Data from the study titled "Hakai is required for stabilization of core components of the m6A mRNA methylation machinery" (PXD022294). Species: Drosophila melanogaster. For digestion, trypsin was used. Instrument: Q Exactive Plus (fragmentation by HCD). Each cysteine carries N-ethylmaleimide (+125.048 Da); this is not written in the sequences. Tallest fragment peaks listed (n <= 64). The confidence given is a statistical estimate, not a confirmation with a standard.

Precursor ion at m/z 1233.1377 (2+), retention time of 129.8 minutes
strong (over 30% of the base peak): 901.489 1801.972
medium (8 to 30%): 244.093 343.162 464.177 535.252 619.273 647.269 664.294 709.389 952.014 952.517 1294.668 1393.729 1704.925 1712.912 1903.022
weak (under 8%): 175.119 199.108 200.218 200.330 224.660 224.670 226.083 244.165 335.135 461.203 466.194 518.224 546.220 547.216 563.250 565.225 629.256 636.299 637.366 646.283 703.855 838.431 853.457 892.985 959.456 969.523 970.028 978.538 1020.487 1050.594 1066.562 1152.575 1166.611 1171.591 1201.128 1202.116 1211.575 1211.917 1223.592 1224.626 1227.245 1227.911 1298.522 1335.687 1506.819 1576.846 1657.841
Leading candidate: GYNEVTPPTLVQTQVEGGSTLFK (firm)
Elemental formula: C110H173N27O37
Calculated mass: 2464.2486 Da
Error: +5.0 ppm
Backbone bonds with an ion: 11 of 22
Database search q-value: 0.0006
Neutral mass: 2464.261 Da
Marked peaks: 709.389 = y(7) | 838.431 = y(8) | 1166.611 = y(11) | 1294.668 = y(12) | 1393.729 = y(13) | 1506.819 = y(14) | 1704.925 = y(16) | 1801.972 = y(17) | 901.489 = y(17) 2+ | 1903.022 = y(18) | 952.014 = y(18) 2+ | 335.135 = b(3) | 464.177 = b(4) | 563.250 = b(5) | 664.294 = b(6) | 959.456 = b(9) | 1171.591 = b(11) | 892.985 = y(17)-NH3 2+ | 546.220 = b(5)-NH3 | 646.283 = b(6)-H2O | 647.269 = b(6)-NH3 | 535.252 = a(5) | 636.299 = a(6) | 1224.626 = precursor-NH3 2+ | 199.108 = TP internal | 226.083 = NE-H2O internal | 244.093 = NE internal | 343.162 = NEV internal | 952.517 = y(18) 2+ iso1